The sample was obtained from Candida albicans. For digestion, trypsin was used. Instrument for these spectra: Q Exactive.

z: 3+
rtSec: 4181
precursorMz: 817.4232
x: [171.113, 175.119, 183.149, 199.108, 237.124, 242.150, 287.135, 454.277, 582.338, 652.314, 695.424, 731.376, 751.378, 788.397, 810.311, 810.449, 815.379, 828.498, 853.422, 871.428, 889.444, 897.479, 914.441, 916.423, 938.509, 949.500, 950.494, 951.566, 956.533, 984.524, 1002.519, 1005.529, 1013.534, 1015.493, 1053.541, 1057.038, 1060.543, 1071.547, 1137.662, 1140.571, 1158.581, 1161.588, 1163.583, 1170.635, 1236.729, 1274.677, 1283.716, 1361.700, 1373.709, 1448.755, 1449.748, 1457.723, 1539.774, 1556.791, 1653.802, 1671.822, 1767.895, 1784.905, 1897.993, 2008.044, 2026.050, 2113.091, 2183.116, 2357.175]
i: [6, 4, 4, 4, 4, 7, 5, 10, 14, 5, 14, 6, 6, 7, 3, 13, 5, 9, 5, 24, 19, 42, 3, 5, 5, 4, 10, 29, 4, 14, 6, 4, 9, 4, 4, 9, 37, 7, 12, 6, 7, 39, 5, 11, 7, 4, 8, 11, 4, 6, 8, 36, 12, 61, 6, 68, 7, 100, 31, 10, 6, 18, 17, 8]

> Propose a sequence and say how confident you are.
TPIGSFQGTLSSLTYSDLGAHAVK
Confidence: very strong, 99%

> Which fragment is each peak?
454.277 (y4), 582.338 (y6), 695.424 (y7), 810.449 (y8), 897.479 (y9), 1060.543 (y10), 1161.588 (y11), 1274.677 (y12), 1361.700 (y13), 1448.755 (y14), 199.108 (b2), 731.376 (b7), 788.397 (b8), 889.444 (b9), 1002.519 (b10), 871.428 (b9-H2O), 984.524 (b10-H2O), 1071.547 (b11-H2O), 1158.581 (b12-H2O), 1373.709 (b14-NH3), 171.113 (a2), 242.150 (int(LGA)), 287.135 (int(QGT)), 1449.748 (y14+i)

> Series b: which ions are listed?
b2, b7, b8, b9 and b10.

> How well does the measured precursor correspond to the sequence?
The calculated m/z comes out at 817.4236, for an error of -0.5 ppm.

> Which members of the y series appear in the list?
y4, y6, y7, y8, y9, y10, y11, y12, y13 and y14.

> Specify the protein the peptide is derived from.
Acetyl-CoA acetyltransferase (ERG10, A0A1D8PH52), residues 13 to 36.